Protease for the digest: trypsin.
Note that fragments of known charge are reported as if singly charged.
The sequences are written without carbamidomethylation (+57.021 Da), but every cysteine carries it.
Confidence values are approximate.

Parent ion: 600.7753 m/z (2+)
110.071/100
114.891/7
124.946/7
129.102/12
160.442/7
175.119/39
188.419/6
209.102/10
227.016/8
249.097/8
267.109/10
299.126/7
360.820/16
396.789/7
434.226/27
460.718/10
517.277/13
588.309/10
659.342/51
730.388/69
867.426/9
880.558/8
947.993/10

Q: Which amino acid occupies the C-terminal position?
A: Arginine (R).

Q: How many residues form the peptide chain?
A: 12 residues in total.

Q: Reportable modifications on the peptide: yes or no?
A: Yes, it is modified: oxidation on M2.

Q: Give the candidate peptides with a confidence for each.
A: GM(ox)EHAAAAAAER, almost certain, 99%

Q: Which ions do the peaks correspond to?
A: y1 at 175.119 | y5 at 517.277 | y6 at 588.309 | y7 at 659.342 | y8 at 730.388 | y9 at 867.426 | y9^2+ at 434.226 | int HA at 209.102 | int EH-H2O at 249.097 | int EH at 267.109 | immonium H at 110.071

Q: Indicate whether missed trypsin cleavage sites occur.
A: The peptide contains none.

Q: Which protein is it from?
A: Atlastin isoform X1 (LOC118275451, A0A9R0DDF6, Spodoptera frugiperda), residues 562 to 573 (other genes whose proteins hold it: 1).

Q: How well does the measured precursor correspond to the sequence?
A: The mass error is +0.6 ppm, as the calculated m/z is 600.7749.